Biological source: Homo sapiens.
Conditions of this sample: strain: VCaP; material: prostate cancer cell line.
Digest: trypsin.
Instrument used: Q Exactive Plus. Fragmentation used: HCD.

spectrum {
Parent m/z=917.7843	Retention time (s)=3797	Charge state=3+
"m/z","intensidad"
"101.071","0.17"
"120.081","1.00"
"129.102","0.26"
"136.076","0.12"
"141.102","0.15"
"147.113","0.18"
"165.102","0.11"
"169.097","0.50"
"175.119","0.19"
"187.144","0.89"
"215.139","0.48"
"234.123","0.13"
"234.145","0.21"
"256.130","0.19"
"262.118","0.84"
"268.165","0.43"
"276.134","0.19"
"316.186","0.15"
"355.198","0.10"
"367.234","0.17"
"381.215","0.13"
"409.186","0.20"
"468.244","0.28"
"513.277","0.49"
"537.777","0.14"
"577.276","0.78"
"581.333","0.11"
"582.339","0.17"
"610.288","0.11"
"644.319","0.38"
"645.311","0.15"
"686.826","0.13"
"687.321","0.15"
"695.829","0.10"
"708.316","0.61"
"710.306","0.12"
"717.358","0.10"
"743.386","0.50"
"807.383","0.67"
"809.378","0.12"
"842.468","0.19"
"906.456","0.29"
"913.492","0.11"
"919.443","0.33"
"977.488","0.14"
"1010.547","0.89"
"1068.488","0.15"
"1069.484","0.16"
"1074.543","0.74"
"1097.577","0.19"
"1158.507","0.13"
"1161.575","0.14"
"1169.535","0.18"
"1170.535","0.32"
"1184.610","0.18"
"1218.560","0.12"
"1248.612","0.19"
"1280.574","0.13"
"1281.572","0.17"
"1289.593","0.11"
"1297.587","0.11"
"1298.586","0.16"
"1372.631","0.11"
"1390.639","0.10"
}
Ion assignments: 175.12 (y(1) +R); 577.28 (y(5)); 708.32 (y(6) +M); 807.38 (y(7) +V); 906.46 (y(8) +V); 977.49 (y(9) +A); 1074.54 (y(10) +P); 537.78 (y(10)^2); 1161.58 (y(11) +S); 1248.61 (y(12) +S); 215.14 (b(2) +TI); 316.19 (b(3) +T); 717.36 (b(6) +SQW); 1218.56 (b(10)); 1289.59 (b(11) +A); 645.31 (b(11)^2); 1390.64 (b(12) +T); 695.83 (b(12)^2); 513.28 (y(5)-64); 644.32 (y(6)-64); 743.39 (y(7)-64); 913.49 (y(9)-64); 1010.55 (y(10)-64); 1097.58 (y(11)-64); 1184.61 (y(12)-64); 1372.63 (b(12)-18); 686.83 (b(12)-18^2); 687.32 (b(12)-17^2); 187.14 (a(2)); 141.10 (internal-PA-28); 169.10 (internal-PA); 256.13 (internal-SPA); 268.17 (internal-PAV); 355.20 (internal-SPAV); 367.23 (internal-PAVV); 101.07 (immonium Q)
Peptide matches: {"TITSQWKEEDATLSSPAVVMPTM(ox)GR": "99%"}
Modified residues: oxidation on M23
Elemental formula: C117H191N31O41S2
Share of listed intensity explained: 63%
Bonds covered: 15 of 24
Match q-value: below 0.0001
From protein: Methylmalonate-semialdehyde/malonate-semialdehyde dehydrogenase [acylating], mitochondrial (ALDH6A1, Q02252)
Location: 511-535
Species: Homo sapiens
Neutral mass: 2750.331 Da
Order taken from the database: T1-I2, S4-W6, K7-D10, P21-G24